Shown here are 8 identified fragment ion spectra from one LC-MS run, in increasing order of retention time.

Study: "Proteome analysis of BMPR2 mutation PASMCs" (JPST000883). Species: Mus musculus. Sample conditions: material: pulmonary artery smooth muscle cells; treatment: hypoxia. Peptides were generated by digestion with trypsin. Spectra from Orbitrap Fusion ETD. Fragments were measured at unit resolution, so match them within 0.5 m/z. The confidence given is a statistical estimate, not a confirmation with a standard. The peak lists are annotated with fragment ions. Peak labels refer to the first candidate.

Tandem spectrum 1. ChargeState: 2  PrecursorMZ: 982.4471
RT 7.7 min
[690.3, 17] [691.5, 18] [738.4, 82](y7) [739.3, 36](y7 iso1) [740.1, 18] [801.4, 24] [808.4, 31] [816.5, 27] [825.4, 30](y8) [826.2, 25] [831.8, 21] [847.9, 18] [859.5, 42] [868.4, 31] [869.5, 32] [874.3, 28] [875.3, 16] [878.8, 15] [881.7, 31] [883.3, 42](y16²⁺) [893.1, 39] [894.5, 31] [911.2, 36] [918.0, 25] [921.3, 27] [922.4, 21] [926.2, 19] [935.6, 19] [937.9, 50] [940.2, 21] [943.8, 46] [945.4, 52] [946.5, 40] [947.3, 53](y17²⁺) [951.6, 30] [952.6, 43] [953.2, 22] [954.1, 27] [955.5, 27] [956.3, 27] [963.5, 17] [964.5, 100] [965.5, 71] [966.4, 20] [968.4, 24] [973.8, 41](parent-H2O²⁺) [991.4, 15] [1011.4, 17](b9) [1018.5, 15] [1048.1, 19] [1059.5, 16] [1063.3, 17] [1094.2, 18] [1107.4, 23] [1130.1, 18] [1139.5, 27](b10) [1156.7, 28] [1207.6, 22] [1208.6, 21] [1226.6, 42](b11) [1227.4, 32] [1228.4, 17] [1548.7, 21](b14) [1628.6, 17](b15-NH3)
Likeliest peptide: AQHNDSEQTQSPPQPGSR
Estimated confidence: 90%
Calculated monoisotopic mass: 1962.8780 Da
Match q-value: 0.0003

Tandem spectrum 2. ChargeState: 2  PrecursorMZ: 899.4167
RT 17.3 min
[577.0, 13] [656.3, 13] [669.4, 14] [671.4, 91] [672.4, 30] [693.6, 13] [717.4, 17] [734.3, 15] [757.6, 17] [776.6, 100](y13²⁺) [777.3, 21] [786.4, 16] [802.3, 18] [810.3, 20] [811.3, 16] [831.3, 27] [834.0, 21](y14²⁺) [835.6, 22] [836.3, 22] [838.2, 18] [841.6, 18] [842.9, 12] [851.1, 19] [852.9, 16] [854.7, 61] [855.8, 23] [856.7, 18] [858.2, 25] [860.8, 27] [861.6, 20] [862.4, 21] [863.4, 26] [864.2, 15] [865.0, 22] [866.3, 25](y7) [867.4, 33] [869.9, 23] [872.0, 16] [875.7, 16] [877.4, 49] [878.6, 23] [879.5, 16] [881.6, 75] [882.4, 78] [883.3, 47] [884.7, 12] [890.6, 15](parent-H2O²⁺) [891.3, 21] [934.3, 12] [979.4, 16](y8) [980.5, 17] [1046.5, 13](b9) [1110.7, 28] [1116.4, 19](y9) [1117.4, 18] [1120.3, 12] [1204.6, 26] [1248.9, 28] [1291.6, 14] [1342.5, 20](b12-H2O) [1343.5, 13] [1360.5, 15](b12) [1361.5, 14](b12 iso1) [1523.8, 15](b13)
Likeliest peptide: MDTC[Carbamidomethyl]SSHLNNSIYKK
Estimated confidence: 99%
Calculated monoisotopic mass: 1796.8186 Da
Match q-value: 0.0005

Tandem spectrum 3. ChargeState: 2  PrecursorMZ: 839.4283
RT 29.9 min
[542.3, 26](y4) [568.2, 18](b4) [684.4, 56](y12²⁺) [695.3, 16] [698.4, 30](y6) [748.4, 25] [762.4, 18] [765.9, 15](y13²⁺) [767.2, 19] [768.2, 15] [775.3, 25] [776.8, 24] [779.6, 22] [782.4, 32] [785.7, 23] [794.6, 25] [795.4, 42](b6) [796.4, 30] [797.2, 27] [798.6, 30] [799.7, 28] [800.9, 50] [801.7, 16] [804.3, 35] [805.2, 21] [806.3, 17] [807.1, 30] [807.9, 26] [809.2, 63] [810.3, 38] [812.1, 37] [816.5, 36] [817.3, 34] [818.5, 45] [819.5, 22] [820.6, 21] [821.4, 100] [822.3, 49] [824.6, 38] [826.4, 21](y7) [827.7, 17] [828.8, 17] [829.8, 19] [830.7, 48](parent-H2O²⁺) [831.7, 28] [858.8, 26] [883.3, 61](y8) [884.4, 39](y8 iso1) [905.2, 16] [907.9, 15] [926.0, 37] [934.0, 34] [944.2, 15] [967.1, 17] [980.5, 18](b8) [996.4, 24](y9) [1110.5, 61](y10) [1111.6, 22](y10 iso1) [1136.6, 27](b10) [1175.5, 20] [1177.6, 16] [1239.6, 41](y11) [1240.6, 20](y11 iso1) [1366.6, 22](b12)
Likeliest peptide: FYKENLGQGVMVHR
Estimated confidence: 99%
Calculated monoisotopic mass: 1676.8457 Da
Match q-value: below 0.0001

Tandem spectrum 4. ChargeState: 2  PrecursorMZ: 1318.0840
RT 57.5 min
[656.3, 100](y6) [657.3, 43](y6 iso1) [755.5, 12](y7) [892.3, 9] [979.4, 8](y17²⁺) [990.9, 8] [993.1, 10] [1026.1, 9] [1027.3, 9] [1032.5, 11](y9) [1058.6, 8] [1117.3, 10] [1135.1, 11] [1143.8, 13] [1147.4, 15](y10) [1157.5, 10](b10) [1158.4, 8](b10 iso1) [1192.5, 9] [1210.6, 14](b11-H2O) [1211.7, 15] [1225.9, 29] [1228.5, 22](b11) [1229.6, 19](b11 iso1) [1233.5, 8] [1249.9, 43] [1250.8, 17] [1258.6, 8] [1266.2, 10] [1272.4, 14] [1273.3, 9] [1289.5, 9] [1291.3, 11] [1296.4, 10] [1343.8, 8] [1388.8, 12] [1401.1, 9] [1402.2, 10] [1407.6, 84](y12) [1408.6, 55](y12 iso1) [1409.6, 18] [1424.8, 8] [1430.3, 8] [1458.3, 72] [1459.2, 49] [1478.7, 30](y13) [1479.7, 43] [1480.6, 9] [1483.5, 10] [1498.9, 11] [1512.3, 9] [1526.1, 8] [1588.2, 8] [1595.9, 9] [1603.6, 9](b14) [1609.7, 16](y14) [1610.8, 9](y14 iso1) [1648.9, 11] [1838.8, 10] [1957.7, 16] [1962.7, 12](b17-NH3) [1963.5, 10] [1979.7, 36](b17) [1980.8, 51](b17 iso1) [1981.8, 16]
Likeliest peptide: YADIESPSYMAPYDNYVPSAPER
Estimated confidence: 90%
Calculated monoisotopic mass: 2634.1584 Da
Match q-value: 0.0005

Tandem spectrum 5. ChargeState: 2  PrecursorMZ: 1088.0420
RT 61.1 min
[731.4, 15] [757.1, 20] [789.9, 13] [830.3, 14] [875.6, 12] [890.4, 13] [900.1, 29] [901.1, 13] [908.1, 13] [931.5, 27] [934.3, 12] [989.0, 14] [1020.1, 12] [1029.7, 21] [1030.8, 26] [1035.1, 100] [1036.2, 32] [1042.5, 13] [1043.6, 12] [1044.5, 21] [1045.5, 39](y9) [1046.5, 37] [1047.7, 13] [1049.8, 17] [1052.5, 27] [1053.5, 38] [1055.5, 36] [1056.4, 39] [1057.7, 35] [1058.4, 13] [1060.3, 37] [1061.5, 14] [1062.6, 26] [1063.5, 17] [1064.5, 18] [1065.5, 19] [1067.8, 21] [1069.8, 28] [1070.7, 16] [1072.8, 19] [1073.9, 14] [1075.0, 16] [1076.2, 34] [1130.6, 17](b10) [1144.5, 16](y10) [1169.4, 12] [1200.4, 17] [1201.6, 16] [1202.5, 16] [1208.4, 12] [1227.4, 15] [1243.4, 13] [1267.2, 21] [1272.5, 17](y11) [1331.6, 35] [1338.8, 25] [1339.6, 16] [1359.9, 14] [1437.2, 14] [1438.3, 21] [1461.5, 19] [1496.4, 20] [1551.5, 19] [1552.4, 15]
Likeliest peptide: TKDASTWIQVPLEDTMSPR
Estimated confidence: 90%
Calculated monoisotopic mass: 2174.0678 Da
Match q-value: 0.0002

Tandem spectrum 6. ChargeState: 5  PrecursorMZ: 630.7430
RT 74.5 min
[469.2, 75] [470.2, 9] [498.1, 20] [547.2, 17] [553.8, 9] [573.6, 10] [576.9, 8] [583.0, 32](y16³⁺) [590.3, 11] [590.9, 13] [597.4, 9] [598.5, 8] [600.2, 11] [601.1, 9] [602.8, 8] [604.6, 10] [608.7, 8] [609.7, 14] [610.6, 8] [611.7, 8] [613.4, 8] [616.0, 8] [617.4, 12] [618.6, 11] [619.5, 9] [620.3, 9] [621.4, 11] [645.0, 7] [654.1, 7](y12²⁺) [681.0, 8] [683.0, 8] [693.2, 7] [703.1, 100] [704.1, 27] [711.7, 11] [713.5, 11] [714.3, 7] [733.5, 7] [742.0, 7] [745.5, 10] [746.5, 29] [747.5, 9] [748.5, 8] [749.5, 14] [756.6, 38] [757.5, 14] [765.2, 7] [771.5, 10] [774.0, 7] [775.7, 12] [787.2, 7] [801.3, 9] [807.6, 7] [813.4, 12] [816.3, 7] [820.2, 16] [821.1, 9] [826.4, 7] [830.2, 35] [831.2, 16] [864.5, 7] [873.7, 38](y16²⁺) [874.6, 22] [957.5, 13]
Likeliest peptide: VC[Carbamidomethyl]LPGIQNEFFVLVKVAQEAAKVAEAYR
Estimated confidence: 90%
Calculated monoisotopic mass: 3148.6743 Da
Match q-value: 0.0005

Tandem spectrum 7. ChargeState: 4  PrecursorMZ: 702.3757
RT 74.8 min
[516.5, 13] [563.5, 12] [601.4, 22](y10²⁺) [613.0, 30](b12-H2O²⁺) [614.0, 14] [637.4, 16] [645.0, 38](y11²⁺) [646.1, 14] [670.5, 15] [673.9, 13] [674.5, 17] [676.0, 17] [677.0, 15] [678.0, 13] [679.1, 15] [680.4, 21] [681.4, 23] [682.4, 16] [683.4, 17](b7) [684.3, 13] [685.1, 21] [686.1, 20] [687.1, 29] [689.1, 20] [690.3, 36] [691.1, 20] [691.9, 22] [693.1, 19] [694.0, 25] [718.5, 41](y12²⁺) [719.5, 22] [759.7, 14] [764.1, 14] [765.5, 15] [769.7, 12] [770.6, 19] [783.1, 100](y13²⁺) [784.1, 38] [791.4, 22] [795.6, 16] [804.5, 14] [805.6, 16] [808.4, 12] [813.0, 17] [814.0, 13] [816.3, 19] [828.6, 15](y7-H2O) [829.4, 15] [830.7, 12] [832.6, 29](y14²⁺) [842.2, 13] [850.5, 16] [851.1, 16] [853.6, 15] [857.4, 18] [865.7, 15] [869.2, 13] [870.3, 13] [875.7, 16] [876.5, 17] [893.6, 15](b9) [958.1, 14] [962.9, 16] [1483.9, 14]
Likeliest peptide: VLSQAPSPLYSVEFSEEPFGVIVRR
Estimated confidence: 90%
Calculated monoisotopic mass: 2805.4701 Da
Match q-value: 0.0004

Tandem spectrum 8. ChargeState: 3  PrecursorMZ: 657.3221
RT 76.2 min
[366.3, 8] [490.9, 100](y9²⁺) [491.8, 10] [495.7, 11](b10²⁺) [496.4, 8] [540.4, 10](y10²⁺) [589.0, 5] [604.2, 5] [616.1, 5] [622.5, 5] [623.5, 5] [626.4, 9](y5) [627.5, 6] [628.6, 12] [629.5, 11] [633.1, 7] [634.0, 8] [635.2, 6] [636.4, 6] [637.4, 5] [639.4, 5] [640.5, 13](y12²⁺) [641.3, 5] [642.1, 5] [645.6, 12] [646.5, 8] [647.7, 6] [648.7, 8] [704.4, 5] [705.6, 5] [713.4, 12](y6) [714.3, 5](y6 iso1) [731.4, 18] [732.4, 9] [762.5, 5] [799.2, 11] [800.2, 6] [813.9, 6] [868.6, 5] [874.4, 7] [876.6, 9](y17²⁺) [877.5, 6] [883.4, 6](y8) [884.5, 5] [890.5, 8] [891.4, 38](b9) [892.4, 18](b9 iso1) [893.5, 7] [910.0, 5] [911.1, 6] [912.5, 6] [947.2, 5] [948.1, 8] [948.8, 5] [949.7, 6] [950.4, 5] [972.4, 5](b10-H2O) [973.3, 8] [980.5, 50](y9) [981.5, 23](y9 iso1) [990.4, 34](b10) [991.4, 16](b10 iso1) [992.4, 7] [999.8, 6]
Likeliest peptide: SMMNGGLAEVPGLSFNFAK
Estimated confidence: 90%
Calculated monoisotopic mass: 1968.9438 Da
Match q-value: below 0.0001